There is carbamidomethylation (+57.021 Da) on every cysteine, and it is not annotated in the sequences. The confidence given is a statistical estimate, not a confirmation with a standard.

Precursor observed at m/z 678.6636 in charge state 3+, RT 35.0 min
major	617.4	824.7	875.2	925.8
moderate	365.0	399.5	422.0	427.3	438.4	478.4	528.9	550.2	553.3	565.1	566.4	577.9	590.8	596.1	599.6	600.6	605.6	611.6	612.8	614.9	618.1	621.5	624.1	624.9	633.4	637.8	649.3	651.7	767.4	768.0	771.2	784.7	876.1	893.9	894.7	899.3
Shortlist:
1. ALTTNCVW(+31.99)TIEM(+15.99)KPGHK (good)
Formula: C87H140N24O28S2
Mass error: -1.0 ppm
Bonds covered: 10 of 16
Identified fragments:
422.0 → y7 2+
438.4 → y4
478.4 → y8 2+
528.9 → y9 2+
550.2 → y13 3+
566.4 → y5
617.4 → y15 3+
637.8 → y10 2+
767.4 → y12 2+
824.7 → y13 2+
875.2 → y14 2+
925.8 → y15 2+

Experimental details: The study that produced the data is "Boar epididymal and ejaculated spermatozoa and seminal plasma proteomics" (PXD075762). The biological source of the sample is Sus scrofa domesticus. Conditions of this sample: strain: Pietrain; material: ejaculated spermatozoa; health: mature fertile; fraction: gel band 18; extract: SDS extraction, SDS-PAGE in-gel tryptic digest. Proteolysis: trypsin. Instrument: LTQ Orbitrap Velos; fragmentation: CID. Fragment masses are of low resolution, good to about 0.5 m/z.